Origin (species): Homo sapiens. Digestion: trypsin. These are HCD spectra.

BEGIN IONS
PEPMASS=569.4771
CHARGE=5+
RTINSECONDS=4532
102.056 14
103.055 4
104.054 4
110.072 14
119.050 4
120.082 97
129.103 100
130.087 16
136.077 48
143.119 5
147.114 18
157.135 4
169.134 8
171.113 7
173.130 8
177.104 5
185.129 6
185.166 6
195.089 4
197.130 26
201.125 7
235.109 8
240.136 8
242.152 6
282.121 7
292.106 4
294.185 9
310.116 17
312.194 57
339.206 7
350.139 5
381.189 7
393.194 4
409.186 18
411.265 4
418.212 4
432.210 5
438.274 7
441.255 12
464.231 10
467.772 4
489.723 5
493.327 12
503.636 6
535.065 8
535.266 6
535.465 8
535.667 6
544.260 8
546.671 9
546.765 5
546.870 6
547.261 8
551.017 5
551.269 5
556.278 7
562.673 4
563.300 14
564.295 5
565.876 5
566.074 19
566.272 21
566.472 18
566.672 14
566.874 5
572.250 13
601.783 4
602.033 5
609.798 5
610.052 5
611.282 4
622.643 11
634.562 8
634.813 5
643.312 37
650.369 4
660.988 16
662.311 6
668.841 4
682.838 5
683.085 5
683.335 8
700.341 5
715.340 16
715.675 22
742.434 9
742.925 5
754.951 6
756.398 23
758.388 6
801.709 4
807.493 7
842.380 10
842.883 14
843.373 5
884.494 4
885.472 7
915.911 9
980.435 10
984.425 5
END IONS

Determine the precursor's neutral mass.
2842.349 Da, obtained as 5 × (m/z − 1.00728).

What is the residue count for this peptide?
Length: 23 residues.

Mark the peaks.
147.114 is y1; 294.185 is y2; 441.255 is y3; 556.278 is y4; 643.312 is y5; 756.398 is y6; 884.494 is y7; 622.643 is y15³⁺; 660.988 is y16³⁺; 715.340 is y17³⁺; 535.065 is y21⁵⁺; 310.116 is b3; 409.186 is b4; 572.250 is b5; 700.341 is b6; 432.210 is b7²⁺; 489.723 is b8²⁺; 842.380 is b14²⁺; 915.911 is b15²⁺; 980.435 is b16²⁺; 801.709 is b20³⁺; 129.103 is y1-H2O; 130.087 is y1-NH3; 292.106 is b3-H2O; 282.121 is a3; 381.189 is a4; 565.876 is prec-H2O⁵⁺; 566.074 is prec-NH3⁵⁺; 173.130 is int. LS-CO; 195.089 is int. GH; 201.125 is int. LS; 350.139 is int. SDF; 102.056 is immonium E; 110.072 is immonium H; 120.082 is immonium F; 136.077 is immonium Y; 535.266 is y21⁵⁺ 13C; 535.465 is y21⁵⁺ 13C2; 535.667 is y21⁵⁺ 13C3; 566.272 is prec-NH3⁵⁺ 13C; 566.472 is prec-NH3⁵⁺ 13C2; 566.672 is prec-NH3⁵⁺ 13C3; 715.675 is y17³⁺ 13C; 842.883 is b14²⁺ 13C

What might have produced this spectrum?
- N[Deamidated]GHVYKYDGFRESEFEKLSDFFK	high, 99%